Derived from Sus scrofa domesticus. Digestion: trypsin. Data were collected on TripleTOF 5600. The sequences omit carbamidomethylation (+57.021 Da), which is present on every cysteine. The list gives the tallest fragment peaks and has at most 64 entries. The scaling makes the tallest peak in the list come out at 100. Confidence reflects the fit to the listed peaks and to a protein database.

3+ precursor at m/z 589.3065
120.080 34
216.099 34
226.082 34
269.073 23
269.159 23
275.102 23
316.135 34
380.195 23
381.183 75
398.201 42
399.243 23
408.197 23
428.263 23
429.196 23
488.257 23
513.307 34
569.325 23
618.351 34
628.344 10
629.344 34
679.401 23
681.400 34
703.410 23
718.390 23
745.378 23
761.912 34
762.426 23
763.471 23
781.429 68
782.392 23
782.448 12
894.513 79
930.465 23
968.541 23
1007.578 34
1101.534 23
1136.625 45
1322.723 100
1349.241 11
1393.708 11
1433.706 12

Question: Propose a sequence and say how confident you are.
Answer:
1. ENSIWELLYQSQKK (prob. 99%)

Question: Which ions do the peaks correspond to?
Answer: 618.35 = y5; 781.43 = y6; 894.51 = y7; 1007.58 = y8; 1136.63 = y9; 1322.72 = y10; 718.39 = y11²⁺; 761.91 = y12²⁺; 226.08 = b2-H2O; 216.10 = a2

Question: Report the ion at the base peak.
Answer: m/z 1322.723 represents y10, namely the last 10 residues (WELLYQSQKK), charge 1+.